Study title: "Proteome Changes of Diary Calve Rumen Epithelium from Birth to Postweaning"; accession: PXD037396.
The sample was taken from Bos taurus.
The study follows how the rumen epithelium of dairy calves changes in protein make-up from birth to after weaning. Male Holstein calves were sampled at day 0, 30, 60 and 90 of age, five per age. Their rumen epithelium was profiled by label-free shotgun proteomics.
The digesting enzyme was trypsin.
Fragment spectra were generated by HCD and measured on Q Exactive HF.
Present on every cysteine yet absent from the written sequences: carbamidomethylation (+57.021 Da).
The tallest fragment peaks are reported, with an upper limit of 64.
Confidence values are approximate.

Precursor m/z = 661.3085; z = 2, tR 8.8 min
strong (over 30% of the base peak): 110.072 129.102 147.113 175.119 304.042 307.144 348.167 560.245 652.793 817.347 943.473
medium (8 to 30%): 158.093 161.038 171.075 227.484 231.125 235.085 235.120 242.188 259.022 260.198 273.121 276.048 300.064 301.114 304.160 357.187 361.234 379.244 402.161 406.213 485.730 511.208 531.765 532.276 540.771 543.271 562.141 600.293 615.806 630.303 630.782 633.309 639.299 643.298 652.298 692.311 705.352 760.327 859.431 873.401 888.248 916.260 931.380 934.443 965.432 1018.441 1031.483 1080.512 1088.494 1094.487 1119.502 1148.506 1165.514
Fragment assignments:
| m/z | ion |
|---|---|
| 175.119 | y1 +R |
| 692.311 | y6 |
| 965.432 | y8 +CL |
| 1094.487 | y9 +E |
| 1165.514 | y10 +A |
| 357.187 | b3 +RAE |
| 630.303 | b5 +CL |
| 158.093 | y1-NH3 |
| 307.144 | b5-NH3 2+ |
| 652.298 | precursor-H2O 2+ |
| 652.793 | precursor-NH3 2+ |
Assignment: RAECLTQCGAR [almost certain]
Modified residues: only the fixed ones; Chemical formula: C50H88N20O18S2; Monoisotopic mass: 1320.6027 Da; Precursor mass error: -0.2 ppm; Protein match: procollagen-proline 3-dioxygenase (P3H3, A0AAA9T1J2); Species: Bos taurus; Neutral mass: 1320.602 Da; Order taken from the database: C4-L5, T6-A10